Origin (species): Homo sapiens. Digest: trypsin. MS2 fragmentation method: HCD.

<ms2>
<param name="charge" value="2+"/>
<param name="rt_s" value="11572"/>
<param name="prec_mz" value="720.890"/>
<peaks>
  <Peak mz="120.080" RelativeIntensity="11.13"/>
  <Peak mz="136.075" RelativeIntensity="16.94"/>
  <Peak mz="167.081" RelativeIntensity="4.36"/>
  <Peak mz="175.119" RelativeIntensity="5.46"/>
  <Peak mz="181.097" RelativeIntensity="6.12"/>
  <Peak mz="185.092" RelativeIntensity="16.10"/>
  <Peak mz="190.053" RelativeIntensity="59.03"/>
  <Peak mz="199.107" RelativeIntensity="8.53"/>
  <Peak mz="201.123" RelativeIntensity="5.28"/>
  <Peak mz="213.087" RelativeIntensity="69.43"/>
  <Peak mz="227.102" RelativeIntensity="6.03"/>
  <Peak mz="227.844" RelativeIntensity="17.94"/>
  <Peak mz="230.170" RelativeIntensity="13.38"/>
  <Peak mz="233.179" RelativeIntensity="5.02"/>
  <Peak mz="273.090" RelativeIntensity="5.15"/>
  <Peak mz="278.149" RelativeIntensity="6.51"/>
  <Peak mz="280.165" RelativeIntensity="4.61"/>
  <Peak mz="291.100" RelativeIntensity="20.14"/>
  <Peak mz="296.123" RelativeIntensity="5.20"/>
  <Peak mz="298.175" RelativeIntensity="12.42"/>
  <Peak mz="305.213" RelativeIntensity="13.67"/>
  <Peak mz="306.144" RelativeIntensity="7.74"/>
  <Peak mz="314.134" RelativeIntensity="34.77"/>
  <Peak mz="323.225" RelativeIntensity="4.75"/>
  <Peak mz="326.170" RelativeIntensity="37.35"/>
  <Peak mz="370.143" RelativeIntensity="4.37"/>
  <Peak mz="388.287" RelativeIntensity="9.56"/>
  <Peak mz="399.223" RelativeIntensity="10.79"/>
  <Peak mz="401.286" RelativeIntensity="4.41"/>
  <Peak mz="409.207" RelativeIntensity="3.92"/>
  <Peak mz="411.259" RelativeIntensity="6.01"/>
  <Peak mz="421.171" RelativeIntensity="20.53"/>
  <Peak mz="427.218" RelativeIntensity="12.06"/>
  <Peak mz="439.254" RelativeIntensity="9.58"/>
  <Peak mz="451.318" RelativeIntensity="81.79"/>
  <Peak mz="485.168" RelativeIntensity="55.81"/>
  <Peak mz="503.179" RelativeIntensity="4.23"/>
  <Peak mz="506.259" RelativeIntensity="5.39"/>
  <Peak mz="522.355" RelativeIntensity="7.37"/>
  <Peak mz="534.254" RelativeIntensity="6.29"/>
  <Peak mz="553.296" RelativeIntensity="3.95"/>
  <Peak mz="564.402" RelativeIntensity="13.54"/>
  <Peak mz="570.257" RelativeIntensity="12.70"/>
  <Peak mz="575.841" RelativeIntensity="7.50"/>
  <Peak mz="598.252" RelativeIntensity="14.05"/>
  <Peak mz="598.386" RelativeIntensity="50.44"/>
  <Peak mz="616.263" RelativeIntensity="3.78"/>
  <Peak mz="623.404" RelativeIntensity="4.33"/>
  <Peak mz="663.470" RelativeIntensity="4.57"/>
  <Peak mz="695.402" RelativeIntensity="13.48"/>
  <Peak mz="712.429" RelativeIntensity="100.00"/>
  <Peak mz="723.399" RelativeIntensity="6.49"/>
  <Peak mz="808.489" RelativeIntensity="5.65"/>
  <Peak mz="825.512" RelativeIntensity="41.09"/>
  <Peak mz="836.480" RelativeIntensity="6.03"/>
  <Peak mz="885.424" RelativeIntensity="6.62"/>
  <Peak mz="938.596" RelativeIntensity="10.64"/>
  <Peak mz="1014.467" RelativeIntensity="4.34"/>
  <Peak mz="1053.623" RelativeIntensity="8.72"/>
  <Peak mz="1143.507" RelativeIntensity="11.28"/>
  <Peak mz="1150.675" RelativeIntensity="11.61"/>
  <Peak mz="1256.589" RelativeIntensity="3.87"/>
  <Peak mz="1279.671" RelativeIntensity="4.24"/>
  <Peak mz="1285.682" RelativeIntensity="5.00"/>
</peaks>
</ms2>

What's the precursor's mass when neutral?
Mass (neutral) 1439.765 Da, computed as (m/z − 1.00728) × 2.

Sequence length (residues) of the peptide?
The peptide is 9 residues long.

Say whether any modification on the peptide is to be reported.
Yes. Modification(s): acetylation on the N-terminus, oxidation on M1 and a TMTpro tag on K9.

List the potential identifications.
#1 (ac)-M(ox)TPDLLNFK(tmtpro) (confidence 99%)

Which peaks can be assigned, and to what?
712.429 (y3); 451.318 (y1); 213.087 (int(PD)); 190.053 (b1); 485.168 (b4-H2O); 598.386 (y2); 825.512 (y4); 326.170 (int(PDL)); 314.134 (int(TPD)); 291.100 (b2); 185.092 (int(PD-CO)); 598.252 (b5-H2O); 305.213 (cleaved tag); 695.402 (y3-NH3); 427.218 (int(TPDL)); 1150.675 (y7); 120.080 (Imm-F); 938.596 (y5); 439.254 (int(PDLL)); 1053.623 (y6); 199.107 (int(TP)); 575.841 (y7^2); 181.097 (int(TP-H2O)); 227.102 (b2-CH4SO); 808.489 (y4-NH3); 296.123 (int(TPD-H2O)); 273.090 (b2-H2O); 370.143 (b3-H2O); 503.179 (b4); 553.296 (int(PDLLN)); 616.263 (b5)

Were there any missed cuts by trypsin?
Zero.

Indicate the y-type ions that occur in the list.
y1, y2, y3, y4, y5, y6 and y7.